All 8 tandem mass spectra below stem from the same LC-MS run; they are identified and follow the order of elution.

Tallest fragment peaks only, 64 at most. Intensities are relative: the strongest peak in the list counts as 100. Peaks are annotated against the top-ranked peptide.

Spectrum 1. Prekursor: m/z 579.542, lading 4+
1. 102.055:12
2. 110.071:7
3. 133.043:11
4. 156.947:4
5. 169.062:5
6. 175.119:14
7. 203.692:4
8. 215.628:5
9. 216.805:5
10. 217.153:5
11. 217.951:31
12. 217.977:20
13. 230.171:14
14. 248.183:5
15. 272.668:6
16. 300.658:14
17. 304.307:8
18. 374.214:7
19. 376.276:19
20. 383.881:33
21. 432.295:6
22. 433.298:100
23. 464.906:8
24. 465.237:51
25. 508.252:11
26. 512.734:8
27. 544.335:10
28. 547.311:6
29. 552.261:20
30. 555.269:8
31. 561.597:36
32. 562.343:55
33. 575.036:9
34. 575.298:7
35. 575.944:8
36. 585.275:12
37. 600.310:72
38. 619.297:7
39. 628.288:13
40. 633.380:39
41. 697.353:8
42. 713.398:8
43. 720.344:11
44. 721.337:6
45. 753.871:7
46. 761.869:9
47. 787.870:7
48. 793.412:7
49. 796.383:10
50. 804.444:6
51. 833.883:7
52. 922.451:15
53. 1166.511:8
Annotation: y1 +K[TMT6plex] 376.276 | y2 +G 433.298 | y2(2+) 217.153 | y3 +E 562.343 | y4 +A 633.380 | y5 +C[Carbamidomethyl] 793.412 | y6 +E 922.451 | y8 +ED 1166.511 | b5(3+) 383.881 | b7(2+) +ED 697.353 | b7(3+) 465.237 | b8(2+) +E 761.869 | b8(3+) 508.252 | b9(3+) +C[Carbamidomethyl] 561.597 | b10(3+) +A 585.275 | b11(3+) +E 628.288 | y3-18 544.335 | y3-18(2+) 272.668 | prec-18(4+) 575.036 | imm(E) 102.055 | imm(C(cam)) 133.043 | tag ion 230.171
Potential peptides:
  [TMT6plex]-RMC[Carbamidomethyl]K[TMT6plex]DEDEC[Carbamidomethyl]AEGK[TMT6plex] | 0.99
Intensity explained: 59%

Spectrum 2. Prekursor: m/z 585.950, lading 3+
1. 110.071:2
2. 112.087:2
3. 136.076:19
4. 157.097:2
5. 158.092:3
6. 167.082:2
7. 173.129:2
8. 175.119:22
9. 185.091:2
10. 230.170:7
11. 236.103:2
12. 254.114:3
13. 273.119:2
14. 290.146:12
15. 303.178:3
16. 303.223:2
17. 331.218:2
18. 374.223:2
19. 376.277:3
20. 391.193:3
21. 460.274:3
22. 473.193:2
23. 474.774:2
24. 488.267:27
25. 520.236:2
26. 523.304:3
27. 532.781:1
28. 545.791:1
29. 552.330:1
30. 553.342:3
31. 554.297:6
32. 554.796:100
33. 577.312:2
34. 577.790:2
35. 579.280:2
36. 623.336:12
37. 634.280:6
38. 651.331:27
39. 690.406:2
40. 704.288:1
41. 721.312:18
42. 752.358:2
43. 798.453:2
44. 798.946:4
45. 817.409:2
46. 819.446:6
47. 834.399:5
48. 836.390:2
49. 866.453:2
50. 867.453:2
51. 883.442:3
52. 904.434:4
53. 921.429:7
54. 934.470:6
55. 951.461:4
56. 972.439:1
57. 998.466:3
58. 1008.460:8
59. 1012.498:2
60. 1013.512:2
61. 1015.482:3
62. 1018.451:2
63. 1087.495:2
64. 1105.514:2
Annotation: y1 +R 175.119 | y2 +D 290.146 | y3 +T 391.193 | y4 +E 520.236 | y5 +N 634.280 | y6 +S 721.312 | y7 +L 834.399 | y8 +S 921.429 | y9 +S 1008.460 | y10 +P 1105.514 | b2 +[TMT6plex]-SG 374.223 | b3 +N 488.267 | b4 +Y 651.331 | y1-17 158.092 | y2-17 273.119 | y6-17 704.288 | y10-18 1087.495 | b6-18 817.409 | b7-18 904.434 | a3 460.274 | a4 623.336 | int. PS-28 157.097 | int. PS-18 167.082 | int. PS 185.091 | imm(R-17) 112.087 | imm(Y) 136.076 | tag ion 230.170
Potential peptides:
  [TMT6plex]-SGNYPSSLSNETDR | 0.99
Intensity explained: 52%

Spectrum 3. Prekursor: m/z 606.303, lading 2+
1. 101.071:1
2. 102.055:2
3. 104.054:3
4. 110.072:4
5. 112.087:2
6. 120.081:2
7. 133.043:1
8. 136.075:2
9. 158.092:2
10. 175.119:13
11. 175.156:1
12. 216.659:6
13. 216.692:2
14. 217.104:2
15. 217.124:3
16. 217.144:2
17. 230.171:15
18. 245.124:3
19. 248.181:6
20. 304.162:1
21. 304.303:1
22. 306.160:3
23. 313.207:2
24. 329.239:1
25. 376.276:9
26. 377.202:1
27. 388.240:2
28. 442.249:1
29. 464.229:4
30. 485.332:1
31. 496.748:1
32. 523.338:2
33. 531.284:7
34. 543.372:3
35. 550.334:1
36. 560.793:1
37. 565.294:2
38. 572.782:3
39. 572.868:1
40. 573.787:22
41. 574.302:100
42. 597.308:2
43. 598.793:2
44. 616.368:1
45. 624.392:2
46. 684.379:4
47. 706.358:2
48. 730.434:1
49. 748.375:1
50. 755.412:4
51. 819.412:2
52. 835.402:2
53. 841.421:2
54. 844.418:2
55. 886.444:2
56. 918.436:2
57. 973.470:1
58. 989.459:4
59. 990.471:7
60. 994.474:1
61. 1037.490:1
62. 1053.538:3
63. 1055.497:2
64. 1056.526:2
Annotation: y1 +R 175.119 | y4 +AMS 464.229 | y6 +LE 706.358 | y7 +E 835.402 | b1 +[TMT6plex]-M[Oxidation] 377.202 | b4 +ELE 748.375 | b5 +A 819.412 | b7 +MS 1037.490 | y1-17 158.092 | y2-17 245.124 | b2-64 442.249 | b4-64 684.379 | b5-64 755.412 | prec-64(2+) 574.302 | imm(E) 102.055 | imm(M) 104.054 | imm(R-17) 112.087 | tag ion 230.171
Potential peptides:
  [TMT6plex]-M[Oxidation]ELEAMSR | 0.90
Intensity explained: 56%

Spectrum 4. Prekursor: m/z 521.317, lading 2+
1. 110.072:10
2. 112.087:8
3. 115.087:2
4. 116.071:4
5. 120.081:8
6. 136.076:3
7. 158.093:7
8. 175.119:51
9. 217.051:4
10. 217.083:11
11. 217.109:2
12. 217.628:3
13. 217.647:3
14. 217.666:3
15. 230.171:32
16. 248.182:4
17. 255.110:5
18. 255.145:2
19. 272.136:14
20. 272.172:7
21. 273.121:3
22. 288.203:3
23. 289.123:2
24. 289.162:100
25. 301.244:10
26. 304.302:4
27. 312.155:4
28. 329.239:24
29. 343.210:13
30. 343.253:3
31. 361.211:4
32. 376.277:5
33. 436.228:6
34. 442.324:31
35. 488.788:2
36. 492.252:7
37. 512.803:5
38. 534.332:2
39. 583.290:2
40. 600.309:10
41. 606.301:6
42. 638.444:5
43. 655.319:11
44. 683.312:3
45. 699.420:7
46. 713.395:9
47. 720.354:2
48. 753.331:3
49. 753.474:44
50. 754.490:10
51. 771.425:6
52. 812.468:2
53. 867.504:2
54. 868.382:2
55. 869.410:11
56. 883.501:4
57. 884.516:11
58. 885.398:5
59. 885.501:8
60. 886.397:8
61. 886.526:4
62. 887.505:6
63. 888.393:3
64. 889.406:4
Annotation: y1 +R 175.119 | y2 +N 289.162 | y5 +PVD 600.309 | y6 +L 713.395 | b1 +[TMT6plex]-V 329.239 | b2 +L 442.324 | b4 +PV 638.444 | b5 +D 753.474 | y1-17 158.093 | y2-17 272.136 | y5-17 583.290 | a1 301.244 | prec-17(2+) 512.803 | int. PVD 312.155 | imm(R-17) 112.087 | tag ion 230.171
Potential peptides:
  [TMT6plex]-VLPVDNR | 0.95
Intensity explained: 59%

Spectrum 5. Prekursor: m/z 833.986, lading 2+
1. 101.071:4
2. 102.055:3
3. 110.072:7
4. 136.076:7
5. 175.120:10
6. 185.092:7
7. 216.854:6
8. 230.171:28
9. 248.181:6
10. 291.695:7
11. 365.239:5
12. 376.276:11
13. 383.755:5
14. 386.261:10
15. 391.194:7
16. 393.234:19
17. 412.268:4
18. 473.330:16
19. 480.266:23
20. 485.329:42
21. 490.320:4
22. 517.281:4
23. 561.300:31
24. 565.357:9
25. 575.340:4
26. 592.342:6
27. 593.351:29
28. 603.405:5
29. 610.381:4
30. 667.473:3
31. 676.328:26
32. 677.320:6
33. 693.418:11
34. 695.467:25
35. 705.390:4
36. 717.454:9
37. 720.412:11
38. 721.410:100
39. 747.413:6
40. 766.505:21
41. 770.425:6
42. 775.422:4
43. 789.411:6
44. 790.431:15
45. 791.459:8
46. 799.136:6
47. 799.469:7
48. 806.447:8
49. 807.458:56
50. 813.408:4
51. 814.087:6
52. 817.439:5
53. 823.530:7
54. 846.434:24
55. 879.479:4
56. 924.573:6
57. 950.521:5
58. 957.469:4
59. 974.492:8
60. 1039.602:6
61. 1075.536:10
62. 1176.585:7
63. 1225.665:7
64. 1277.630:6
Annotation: y1 +K[TMT6plex] 376.276 | y2 +P 473.330 | y4 +PF 717.454 | b6 879.479 | b7 +A 950.521 | y9-18(2+) 593.351 | b5-17 775.422 | imm(Q) 101.071 | imm(Y) 136.076 | tag ion 230.171
Potential peptides:
  [TMT6plex]-AYQSLSAPFPK[TMT6plex] | 0.85
  [TMT6plex]-YAQSLSAPFPK[TMT6plex] | 0.05
The order of two neighbouring residues is in doubt.
Intensity explained: 15%

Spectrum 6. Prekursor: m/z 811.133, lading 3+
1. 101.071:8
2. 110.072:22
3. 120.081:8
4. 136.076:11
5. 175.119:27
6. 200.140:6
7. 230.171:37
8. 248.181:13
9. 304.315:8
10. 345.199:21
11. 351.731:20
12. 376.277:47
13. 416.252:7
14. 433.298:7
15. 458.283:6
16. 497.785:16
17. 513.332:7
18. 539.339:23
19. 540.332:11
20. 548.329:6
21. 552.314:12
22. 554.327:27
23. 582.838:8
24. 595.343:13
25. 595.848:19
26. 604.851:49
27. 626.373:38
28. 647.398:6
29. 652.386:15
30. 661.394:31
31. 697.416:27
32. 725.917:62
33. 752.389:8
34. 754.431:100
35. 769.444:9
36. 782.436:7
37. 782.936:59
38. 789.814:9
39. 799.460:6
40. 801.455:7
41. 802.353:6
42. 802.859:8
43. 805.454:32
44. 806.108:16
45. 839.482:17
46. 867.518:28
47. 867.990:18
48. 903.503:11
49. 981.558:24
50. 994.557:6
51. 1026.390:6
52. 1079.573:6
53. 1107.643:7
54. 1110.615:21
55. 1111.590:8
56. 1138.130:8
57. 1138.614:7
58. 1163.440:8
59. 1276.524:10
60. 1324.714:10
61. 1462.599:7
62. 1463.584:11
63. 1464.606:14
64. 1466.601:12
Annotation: y1 +K[TMT6plex] 376.277 | y2 +Y 539.339 | y3 +S 626.373 | y4 +A 697.416 | y5 +G 754.431 | y6 +L 867.518 | y7 +N 981.558 | y8 +E 1110.615 | y10 +TI 1324.714 | b2(2+) +[TMT6plex]-K[TMT6plex]D 351.731 | b3(2+) +E 416.252 | b4 +Y 994.557 | b4(2+) 497.785 | b5 +I 1107.643 | b5(2+) 554.327 | b6(2+) +T 604.851 | b7(2+) +I 661.394 | b8(2+) +E 725.917 | b9(2+) +N 782.936 | b10(2+) +L 839.482 | b11(2+) +G 867.990 | b12(2+) +A 903.503 | b6-18(2+) 595.848 | b7-18(2+) 652.386 | prec-17(3+) 805.454 | imm(Y) 136.076 | tag ion 230.171
Potential peptides:
  [TMT6plex]-K[TMT6plex]DEYITIENLGASYK[TMT6plex] | 0.99
Intensity explained: 68%

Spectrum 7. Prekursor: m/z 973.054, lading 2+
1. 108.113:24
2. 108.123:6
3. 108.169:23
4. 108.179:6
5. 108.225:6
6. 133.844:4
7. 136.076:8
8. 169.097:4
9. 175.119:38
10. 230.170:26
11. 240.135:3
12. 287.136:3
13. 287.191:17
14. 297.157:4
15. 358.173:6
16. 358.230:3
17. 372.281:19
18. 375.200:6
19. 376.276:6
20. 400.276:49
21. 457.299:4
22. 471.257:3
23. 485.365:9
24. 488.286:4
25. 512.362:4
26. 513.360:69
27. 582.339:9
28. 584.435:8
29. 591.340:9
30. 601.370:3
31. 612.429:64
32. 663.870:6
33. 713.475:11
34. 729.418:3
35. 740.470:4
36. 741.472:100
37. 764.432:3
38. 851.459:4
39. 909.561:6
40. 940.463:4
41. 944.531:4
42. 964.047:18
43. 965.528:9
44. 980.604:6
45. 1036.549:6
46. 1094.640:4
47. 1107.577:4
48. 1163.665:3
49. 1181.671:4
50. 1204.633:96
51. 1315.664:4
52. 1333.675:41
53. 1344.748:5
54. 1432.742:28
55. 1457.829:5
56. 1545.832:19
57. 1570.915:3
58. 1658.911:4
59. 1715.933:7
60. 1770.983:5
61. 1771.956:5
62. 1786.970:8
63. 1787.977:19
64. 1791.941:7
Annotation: y1 +R 175.119 | y3 +AE 375.200 | y4 +L 488.286 | y5 +L 601.370 | y6 +Y 764.432 | y7 +S 851.459 | y9 +AN 1036.549 | y10 +A 1107.577 | y11 +P 1204.633 | y12 +E 1333.675 | y13 +V 1432.742 | y14 +L 1545.832 | y15 +L 1658.911 | b1 +[TMT6plex]-G 287.191 | b2 +L 400.276 | b3 +L 513.360 | b4 +V 612.429 | b5 +E 741.472 | b7 +PA 909.561 | b8 +A 980.604 | b9 +N 1094.640 | b10 +S 1181.671 | b11 +Y 1344.748 | b12 +L 1457.829 | b13 +L 1570.915 | b15 +AE 1770.983 | y2-17 287.136 | y3-17 358.173 | y4-17 471.257 | y12-18 1315.664 | b10-18 1163.665 | a2 372.281 | a3 485.365 | a4 584.435 | a5 713.475 | prec-18(2+) 964.047 | int. PA 169.097 | int. PAA 240.135 | imm(Y) 136.076 | tag ion 230.170
Potential peptides:
  [TMT6plex]-GLLVEPAANSYLLAER | 0.99
Intensity explained: 80%

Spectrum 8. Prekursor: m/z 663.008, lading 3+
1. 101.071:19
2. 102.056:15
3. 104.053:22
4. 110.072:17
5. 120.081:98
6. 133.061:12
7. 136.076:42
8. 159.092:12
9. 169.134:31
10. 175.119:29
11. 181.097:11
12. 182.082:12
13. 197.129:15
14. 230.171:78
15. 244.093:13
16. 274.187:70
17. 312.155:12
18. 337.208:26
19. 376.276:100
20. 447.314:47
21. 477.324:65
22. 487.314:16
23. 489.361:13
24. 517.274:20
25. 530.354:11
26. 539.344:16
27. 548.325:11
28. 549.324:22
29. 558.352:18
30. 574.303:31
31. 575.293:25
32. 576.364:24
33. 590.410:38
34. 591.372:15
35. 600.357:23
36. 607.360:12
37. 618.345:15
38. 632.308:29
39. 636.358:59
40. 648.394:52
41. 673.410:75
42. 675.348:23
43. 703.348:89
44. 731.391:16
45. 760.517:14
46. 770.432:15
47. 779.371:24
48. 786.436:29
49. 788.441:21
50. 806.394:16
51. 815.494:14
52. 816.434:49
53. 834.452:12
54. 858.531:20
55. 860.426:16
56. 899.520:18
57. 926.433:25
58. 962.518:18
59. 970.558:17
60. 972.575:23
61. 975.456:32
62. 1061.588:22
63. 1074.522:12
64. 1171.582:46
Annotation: y1 +R 175.119 | y4 +FFY 632.308 | y5 +V 731.391 | y6 +E 860.426 | y7 +D 975.456 | y8 +V 1074.522 | y9 +P 1171.582 | b3 +[TMT6plex]-EES 575.293 | b4 +Q 703.348 | b5 +I 816.434 | y13-17(2+) 806.394 | a4 675.348 | a5 788.441 | int. PVD 312.155 | imm(Q) 101.071 | imm(E) 102.056 | imm(F) 120.081 | imm(Y) 136.076 | tag ion 230.171
Potential peptides:
  [TMT6plex]-EESQIPVDEVFFYR | 0.99
Intensity explained: 36%

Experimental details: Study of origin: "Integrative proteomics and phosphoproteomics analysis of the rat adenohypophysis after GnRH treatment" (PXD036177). Sample organism: Rattus norvegicus. Recorded for this sample: material: adenohypophysis; multiplexed conditions: negative control and GnRH (gonadorelin) treated. Digestion protease: trypsin. Precursors were fragmented using HCD; instrument: Q Exactive HF.